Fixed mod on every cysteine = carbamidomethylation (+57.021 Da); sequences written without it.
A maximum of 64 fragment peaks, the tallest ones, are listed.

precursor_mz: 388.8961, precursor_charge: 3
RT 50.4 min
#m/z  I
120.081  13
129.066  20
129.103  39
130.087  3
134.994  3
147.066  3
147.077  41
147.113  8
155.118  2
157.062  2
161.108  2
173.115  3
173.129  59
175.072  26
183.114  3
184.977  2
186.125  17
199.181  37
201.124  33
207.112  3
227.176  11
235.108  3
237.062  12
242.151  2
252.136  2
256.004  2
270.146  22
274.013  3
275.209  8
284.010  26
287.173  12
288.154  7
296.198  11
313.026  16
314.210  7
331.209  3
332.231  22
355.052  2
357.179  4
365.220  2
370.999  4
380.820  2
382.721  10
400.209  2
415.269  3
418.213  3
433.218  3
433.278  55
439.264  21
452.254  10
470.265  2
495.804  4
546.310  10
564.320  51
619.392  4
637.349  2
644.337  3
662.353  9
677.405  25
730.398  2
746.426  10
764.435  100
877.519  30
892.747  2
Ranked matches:
  SSLLSLMTGKK, probability 99%
Modified residues: none; Monoisotopic mass: 1163.6584 Da; Explained intensity: 80%; Protein: Rab11 family-interacting protein 1 (RAB11FIP1, Q6WKZ4)
Peak annotations: y1-18 = 129.103, y1-17 = 130.087, a2 = 147.077, y1 = 147.113, b2-18 = 157.062, internal SL-28 = 173.129, b2 = 175.072, internal SL-18 = 183.114, internal GK = 186.125, internal LL-28 = 199.181, internal SL = 201.124, internal LL = 227.176, b3-18 = 270.146, y2 = 275.209, internal TGK = 287.173, b3 = 288.154, internal SLL-18 = 296.198, internal SLL = 314.210, y3 = 332.231, y7^2 = 382.721, y4-18 = 415.269, internal MTGK = 418.213, y4 = 433.278, y8^2 = 439.264, b5-18 = 470.265, y9^2 = 495.804, y5-18 = 546.310, y5 = 564.320, y6 = 677.405, y7-18 = 746.426, y7 = 764.435, y8 = 877.519

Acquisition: Sample organism: Homo sapiens. Protease for the digest: trypsin. Ion dissociation was performed by HCD.